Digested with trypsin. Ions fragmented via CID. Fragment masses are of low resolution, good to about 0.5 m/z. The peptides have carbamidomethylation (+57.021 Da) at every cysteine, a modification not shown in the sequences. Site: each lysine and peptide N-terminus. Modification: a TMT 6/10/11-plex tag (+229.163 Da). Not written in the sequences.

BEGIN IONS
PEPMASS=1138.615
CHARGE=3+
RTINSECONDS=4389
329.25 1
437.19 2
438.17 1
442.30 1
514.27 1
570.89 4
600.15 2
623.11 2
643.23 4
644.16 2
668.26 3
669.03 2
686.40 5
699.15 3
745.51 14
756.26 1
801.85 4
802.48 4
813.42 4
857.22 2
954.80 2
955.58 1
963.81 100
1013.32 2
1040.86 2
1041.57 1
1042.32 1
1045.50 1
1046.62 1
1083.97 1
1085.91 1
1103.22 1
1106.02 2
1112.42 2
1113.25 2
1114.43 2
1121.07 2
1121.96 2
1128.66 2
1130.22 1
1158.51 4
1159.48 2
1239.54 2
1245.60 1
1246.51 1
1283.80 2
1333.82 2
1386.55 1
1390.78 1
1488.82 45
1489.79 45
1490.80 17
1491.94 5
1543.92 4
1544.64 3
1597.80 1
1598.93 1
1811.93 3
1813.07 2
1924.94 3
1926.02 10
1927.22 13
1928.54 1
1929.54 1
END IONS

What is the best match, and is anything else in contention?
{"GQGQVSASTISSGVPPELPGPPTNLGISNIGPR": "high"}

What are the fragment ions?
600.15 (b4) | 643.23 (y6) | 644.16 (y6 iso1) | 668.26 (y13^2) | 745.51 (y15^2) | 801.85 (y16^2) | 813.42 (y8) | 963.81 (y19^2) | 1158.51 (b10) | 1159.48 (b10 iso1) | 1488.82 (b14) | 1489.79 (y15) | 1490.80 (y15 iso1) | 1811.93 (b17) | 1813.07 (b17 iso1) | 1924.94 (b18) | 1926.02 (y19) | 1927.22 (y19 iso1)